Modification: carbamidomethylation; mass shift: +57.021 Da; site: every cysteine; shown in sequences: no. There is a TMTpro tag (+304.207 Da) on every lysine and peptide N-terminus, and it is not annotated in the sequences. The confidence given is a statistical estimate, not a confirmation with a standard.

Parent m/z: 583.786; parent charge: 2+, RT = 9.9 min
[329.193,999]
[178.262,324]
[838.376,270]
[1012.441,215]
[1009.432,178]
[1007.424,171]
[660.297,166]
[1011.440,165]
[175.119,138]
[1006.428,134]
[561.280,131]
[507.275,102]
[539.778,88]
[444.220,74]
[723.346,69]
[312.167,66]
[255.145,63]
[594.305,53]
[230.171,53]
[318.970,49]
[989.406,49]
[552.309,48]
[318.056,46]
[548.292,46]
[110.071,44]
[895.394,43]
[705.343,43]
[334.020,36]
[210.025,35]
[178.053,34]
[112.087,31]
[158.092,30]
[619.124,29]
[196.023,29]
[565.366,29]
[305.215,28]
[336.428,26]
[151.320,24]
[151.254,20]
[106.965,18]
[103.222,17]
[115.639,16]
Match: SDSEDGPR - firm
Elemental formula: C40[13C]7H76N12[15N]2O20
Calculated mass: 1165.5536 Da
Share of listed intensity explained: 51%
Bonds covered: 6 of 7
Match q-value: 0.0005
Protein's organism: Mus musculus
Precursor neutral mass: 1165.557 Da
Order not fixed by the main ion series: S1-D2
Annotation: 112.087 is R-17 immonium, 158.092 is y1-17, 175.119 is y1, 255.145 is y2-17, 305.215 is tag ion, 312.167 is y3-17, 329.193 is y3, 444.220 is y4, 507.275 is b2, 594.305 is b3, 660.297 is y6, 705.343 is b4-18, 723.346 is b4, 838.376 is b5, 895.394 is b6

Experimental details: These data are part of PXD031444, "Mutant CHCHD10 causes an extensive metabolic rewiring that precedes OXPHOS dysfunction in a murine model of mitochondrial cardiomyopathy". The sample under study is from Mus musculus. Experimental condition: material: heart. Peptides were produced with trypsin as the protease. Tandem mass spectra were obtained on Orbitrap Fusion Lumos by means of HCD fragmentation.